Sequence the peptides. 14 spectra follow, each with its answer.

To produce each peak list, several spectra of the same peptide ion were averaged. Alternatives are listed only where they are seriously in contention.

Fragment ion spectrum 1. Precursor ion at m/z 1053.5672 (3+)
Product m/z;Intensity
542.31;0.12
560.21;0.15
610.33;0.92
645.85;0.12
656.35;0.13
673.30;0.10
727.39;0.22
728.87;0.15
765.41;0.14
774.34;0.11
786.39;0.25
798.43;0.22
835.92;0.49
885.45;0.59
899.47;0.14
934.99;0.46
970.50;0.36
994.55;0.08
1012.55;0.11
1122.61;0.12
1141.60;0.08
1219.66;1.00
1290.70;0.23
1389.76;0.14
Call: LVSELNAATLETDVDVVVAPPFIYIDQVK
Estimated confidence: high, 90%
Stretches of unproven order: L1-L5, T12-V17, P21-I23, Y24-K29
Fragment matches:
542.31  b5
610.33  y10++
645.85  y11++
656.35  b6
727.39  b7
765.41  y6
798.43  b8
899.47  b9
994.55  b10-H2O
1012.55  b10
1122.61  y9
1141.60  b11
1219.66  y10
1290.70  y11
1389.76  y12

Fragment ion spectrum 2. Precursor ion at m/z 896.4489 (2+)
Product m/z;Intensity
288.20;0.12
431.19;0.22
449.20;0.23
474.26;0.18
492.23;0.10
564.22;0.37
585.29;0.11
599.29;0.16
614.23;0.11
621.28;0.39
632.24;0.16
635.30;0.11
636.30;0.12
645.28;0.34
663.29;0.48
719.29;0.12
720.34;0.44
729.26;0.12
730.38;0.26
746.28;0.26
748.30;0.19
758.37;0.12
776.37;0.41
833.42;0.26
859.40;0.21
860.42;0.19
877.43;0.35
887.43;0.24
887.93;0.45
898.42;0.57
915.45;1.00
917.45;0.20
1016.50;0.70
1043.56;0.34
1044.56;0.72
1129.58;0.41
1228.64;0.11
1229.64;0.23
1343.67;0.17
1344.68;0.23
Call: M(ox)STIDVLTGQQQGEIR
Estimated confidence: very high, 99%
Stretches of unproven order: M1-I4, G9-Q10, G13-E14, I15-R16
Fragment matches:
288.20  y2
431.19  b4-H2O
449.20  b4
474.26  y4
564.22  b5
585.29  y5-NH3
599.29  b6-CH4SO
635.30  a6
645.28  b6-H2O
663.29  b6
730.38  y6
758.37  b7-H2O
776.37  b7
887.43  p-H2O++
887.93  p-NH3++
898.42  y8-NH3
915.45  y8
1016.50  y9
1129.58  y10
1228.64  y11
1343.67  y12
1344.68  y12 isotope

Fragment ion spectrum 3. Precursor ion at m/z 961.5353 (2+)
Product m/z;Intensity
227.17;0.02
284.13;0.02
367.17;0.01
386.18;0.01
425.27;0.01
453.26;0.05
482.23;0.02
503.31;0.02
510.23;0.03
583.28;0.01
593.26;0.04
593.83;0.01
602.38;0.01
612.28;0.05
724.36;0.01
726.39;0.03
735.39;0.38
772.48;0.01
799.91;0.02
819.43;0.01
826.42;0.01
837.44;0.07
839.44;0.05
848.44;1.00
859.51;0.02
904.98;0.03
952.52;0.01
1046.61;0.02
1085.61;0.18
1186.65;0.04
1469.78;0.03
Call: LIPEPWTPESGLVTAALK
Estimated confidence: very high, 99%
Stretches of unproven order: P5-W6, P8-E9, G11-L12, T14-K18
Fragment matches:
227.17  b2
284.13  int. PW
425.27  a4
453.26  b4
482.23  int. PWTP
503.31  y5
510.23  int. PEPW
593.83  y12++
602.38  y6
726.39  y14-H2O++
735.39  y14++
772.48  y8
799.91  y15++
819.43  b7-H2O
837.44  b7
839.44  y16-H2O++
848.44  y16++
859.51  y9
904.98  y17++
952.52  p-H2O++
1085.61  y11
1186.65  y12
1469.78  y14

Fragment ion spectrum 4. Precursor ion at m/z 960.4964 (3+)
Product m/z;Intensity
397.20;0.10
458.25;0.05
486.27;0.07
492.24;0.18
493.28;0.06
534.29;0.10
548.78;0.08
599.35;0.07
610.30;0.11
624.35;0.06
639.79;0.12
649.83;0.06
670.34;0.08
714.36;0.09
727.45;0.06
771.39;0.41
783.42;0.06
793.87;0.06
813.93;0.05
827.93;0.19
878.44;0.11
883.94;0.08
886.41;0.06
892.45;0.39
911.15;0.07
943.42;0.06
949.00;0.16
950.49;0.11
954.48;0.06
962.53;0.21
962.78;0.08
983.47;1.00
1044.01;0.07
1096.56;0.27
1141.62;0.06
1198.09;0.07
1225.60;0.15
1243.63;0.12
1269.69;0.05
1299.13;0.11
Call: MLAGLLKPDTVEGTDIEIPEFNVSYK
Estimated confidence: high, 90%
Stretches of unproven order: M1-L5, P8-D15, E20-F21, N22-V23, S24-K26
Fragment matches:
397.20  y3
486.27  b5
492.24  y8++
548.78  y9++
599.35  b6
610.30  y5
727.45  b7
771.39  b15++
827.93  b16++
883.94  b17-NH3++
886.41  y7
892.45  b17++
949.00  b18++
954.48  p-H2O+++
983.47  y8
1096.56  y9
1225.60  y10

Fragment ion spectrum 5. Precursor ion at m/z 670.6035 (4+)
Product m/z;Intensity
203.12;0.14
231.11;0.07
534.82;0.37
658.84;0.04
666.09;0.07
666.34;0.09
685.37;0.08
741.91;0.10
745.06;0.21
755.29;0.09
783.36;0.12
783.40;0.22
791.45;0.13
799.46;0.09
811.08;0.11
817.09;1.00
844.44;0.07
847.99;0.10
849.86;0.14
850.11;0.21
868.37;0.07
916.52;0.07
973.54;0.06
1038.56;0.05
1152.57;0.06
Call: MVTDGTENHLVLWDLRPLGLTGNK
Estimated confidence: very high, 99%
Stretches of unproven order: G5-E7, W13-D14, L15-R16, P17-K24
Fragment matches:
203.12  a2
231.11  b2
534.82  y10++
666.09  p-H2O++++
666.34  p-NH3++++
685.37  y12++
741.91  y13++
745.06  y20+++
783.40  y21+++
791.45  y14++
799.46  y8
817.09  y22+++
847.99  y15++
850.11  y23+++
916.52  y16++
973.54  y17++

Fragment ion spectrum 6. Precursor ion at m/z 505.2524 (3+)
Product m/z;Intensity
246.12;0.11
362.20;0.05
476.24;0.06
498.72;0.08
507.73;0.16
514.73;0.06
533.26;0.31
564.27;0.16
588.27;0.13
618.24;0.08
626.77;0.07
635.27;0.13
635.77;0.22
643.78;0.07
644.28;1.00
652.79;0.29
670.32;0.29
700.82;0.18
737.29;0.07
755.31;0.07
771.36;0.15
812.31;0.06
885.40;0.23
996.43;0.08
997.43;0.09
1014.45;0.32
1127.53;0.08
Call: LIC(cam)LENTHGNTGGK
Estimated confidence: very high, 99%
Stretches of unproven order: T11-K14
Fragment matches:
362.20  y4
476.24  y5
498.72  y10-H2O++
507.73  y10++
533.26  y6
564.27  y11++
635.27  y12-H2O++
635.77  y12-NH3++
644.28  y12++
670.32  y7
700.82  y13++
771.36  y8
885.40  y9
996.43  y10-H2O
997.43  y10-H2O isotope
1014.45  y10
1127.53  y11

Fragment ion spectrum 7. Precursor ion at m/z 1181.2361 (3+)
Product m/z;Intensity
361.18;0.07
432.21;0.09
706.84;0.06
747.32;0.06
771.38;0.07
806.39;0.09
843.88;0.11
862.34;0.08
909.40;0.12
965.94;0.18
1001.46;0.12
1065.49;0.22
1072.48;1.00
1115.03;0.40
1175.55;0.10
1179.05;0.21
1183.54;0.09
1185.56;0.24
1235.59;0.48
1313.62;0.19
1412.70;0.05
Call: MILGTHTSDNEPNYLMLAQVQLPLDDAEADAR
Estimated confidence: high, 90%
Stretches of unproven order: M1-L15, P23-L24, D26-E28, D30-R32
Fragment matches:
361.18  y3
432.21  y4
706.84  y13++
747.32  y7
806.39  y15++
843.88  b15++
862.34  y8
909.40  b16++
965.94  b17++
1001.46  b18++
1065.49  b19++
1072.48  y10
1115.03  b20++
1175.55  p-NH3+++
1179.05  b21++
1185.56  y11
1235.59  b22++
1313.62  y12
1412.70  y13

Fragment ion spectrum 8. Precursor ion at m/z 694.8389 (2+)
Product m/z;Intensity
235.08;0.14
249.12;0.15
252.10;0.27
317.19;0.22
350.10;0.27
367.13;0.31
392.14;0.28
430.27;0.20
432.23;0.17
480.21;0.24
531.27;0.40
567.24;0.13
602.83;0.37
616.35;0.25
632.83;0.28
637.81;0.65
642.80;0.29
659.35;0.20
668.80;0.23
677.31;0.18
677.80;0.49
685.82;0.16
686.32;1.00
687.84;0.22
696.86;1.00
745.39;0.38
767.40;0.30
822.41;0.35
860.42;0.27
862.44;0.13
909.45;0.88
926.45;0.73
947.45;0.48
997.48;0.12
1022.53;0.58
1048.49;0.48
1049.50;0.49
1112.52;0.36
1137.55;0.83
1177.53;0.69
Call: NHDLSYNLAWR
Estimated confidence: very high, 99%
Stretches of unproven order: N7-L8, A9-R11
Fragment matches:
235.08  b2-NH3
252.10  b2
350.10  b3-NH3
367.13  b3
432.23  y3
480.21  b4
567.24  b5
637.81  y10++
659.35  y5
685.82  p-H2O++
686.32  p-NH3++
822.41  y6
909.45  y7
1022.53  y8
1137.55  y9

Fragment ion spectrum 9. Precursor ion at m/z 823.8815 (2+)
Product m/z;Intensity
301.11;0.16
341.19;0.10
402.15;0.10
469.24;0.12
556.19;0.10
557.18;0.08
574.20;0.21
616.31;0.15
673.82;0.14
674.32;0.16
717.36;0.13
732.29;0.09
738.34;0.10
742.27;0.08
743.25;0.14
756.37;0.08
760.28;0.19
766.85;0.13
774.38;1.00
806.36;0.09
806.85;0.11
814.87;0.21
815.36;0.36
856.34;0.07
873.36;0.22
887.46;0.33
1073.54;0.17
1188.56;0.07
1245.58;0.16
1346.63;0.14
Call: NGETGDWIGTFQGHK
Estimated confidence: very high, 99%
Stretches of unproven order: G13-K15
Fragment matches:
301.11  b3
341.19  y3
402.15  b4
469.24  y4
556.19  b6-H2O
557.18  b6-NH3
574.20  b6
616.31  y5
673.82  y12++
674.32  y12++ isotope
717.36  y6
732.29  a7
738.34  y13++
742.27  b7-H2O
743.25  b7-NH3
756.37  y7-H2O
760.28  b7
766.85  y14++
774.38  y7
814.87  p-H2O++
815.36  p-NH3++
856.34  b8-NH3
873.36  b8
887.46  y8
1073.54  y9
1188.56  y10
1245.58  y11
1346.63  y12

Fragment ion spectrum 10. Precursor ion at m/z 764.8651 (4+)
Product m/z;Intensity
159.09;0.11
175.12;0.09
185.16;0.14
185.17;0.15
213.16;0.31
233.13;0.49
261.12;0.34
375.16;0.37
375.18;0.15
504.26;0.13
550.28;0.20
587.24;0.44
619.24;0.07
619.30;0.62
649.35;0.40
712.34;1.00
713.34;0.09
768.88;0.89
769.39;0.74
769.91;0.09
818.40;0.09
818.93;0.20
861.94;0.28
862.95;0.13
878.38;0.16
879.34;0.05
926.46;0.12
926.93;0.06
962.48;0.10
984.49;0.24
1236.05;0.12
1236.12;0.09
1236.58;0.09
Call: LVPYNPDYQDESVLWTESRDVGNGFR
Estimated confidence: high, 90%
Stretches of unproven order: L1-V2, P3-Y8, Q9-D10, S12-V13, T16-E17, S18-D20, G22-F25
Fragment matches:
159.09  imm. W
175.12  y1
213.16  b2
233.13  int. PY-CO
261.12  int. PY
504.26  y9++
550.28  y5
619.24  int. PDYQD
619.30  y11++
649.35  y6
712.34  y12++
768.88  y13++
769.39  y13++ isotope
769.91  y13++ 2nd isotope
861.94  y15++
926.46  y16++
962.48  b8

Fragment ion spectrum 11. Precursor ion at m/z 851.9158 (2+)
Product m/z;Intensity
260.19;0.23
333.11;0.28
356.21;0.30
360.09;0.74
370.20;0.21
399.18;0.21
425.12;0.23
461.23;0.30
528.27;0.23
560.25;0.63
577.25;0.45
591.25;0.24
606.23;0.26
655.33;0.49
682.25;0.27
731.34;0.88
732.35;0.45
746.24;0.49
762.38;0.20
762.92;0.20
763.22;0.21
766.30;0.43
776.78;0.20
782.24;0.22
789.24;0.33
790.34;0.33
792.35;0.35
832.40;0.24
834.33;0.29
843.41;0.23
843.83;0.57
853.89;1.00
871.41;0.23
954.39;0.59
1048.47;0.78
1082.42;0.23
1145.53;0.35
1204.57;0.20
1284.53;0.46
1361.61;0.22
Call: LQQEGVSEAAIADSER
Estimated confidence: high, 90%
Stretches of unproven order: L1-Q2, G5-V6, S7-E8, A9-I11, A12-R16
Fragment matches:
370.20  b3
577.25  y5
655.33  b6
731.34  y14++
832.40  y8
843.41  p-NH3++
871.41  b8
1048.47  y10
1204.57  y12

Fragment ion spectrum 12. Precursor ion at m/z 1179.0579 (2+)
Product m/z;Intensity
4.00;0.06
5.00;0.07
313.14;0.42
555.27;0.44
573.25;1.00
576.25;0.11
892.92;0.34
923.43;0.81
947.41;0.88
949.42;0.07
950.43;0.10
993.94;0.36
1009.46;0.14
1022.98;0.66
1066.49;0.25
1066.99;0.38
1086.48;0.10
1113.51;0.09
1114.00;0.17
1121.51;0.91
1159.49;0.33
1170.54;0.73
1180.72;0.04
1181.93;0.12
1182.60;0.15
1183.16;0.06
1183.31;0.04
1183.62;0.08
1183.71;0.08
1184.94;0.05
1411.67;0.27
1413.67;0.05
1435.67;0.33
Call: PQSPYPNYPDFKPPSSPSPSAP
Estimated confidence: high, 90%
Stretches of unproven order: P1-Q2, P4-Y5, P6-Y8, P9-D10, F11-K12, P13-S16, P19-A21
Fragment matches:
313.14  b3
555.27  y6
573.25  b5
892.92  y17++
923.43  y10
947.41  b8
950.43  b17++
993.94  b18++
1022.98  y19++
1066.49  y20++
1066.99  y20++ isotope
1121.51  b21++
1159.49  b10
1170.54  p-NH3++

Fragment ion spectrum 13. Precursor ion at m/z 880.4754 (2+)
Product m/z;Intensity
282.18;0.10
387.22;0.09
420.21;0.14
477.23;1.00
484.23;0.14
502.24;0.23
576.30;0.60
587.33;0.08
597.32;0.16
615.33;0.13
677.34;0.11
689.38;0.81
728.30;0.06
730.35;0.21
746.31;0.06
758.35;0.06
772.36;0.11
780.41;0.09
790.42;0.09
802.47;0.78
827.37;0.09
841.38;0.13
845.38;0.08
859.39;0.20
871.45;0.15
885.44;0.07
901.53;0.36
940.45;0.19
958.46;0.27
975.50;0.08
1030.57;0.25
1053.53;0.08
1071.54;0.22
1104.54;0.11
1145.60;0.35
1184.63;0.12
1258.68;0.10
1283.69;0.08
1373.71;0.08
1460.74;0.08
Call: LSVSDLDEVILVGGSTR
Estimated confidence: very high, 99%
Stretches of unproven order: L1-S2, G14-R17
Fragment matches:
282.18  b3-H2O
387.22  b4
420.21  y4
477.23  y5
484.23  b5-H2O
502.24  b5
576.30  y6
587.33  a6
597.32  b6-H2O
615.33  b6
689.38  y7
730.35  b7
780.41  y15++
802.47  y8
841.38  b8-H2O
859.39  b8
871.45  p-H2O++
901.53  y9
940.45  b9-H2O
958.46  b9
1030.57  y10
1053.53  b10-H2O
1071.54  b10
1145.60  y11
1184.63  b11
1258.68  y12
1283.69  b12
1373.71  y13
1460.74  y14

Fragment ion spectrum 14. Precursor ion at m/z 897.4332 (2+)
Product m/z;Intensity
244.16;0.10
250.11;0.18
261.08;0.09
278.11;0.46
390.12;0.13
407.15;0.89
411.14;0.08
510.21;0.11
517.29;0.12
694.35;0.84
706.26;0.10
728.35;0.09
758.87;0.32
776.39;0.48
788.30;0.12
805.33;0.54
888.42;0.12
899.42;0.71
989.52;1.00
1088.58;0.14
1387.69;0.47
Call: NYEPSDVPFDISSVPK
Estimated confidence: high, 90%
Stretches of unproven order: N1-Y2, P4-D6, P8-I11, S12-V14, P15-K16
Fragment matches:
244.16  y2
250.11  a2
261.08  b2-NH3
278.11  b2
390.12  b3-NH3
407.15  b3
517.29  y5
694.35  y13++
706.26  b6
758.87  y14++
788.30  b7-NH3
805.33  b7
888.42  p-H2O++
989.52  y9
1088.58  y10
1387.69  y13

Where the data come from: The specimen is from Zea mays. For these spectra the fragmentation method was CID.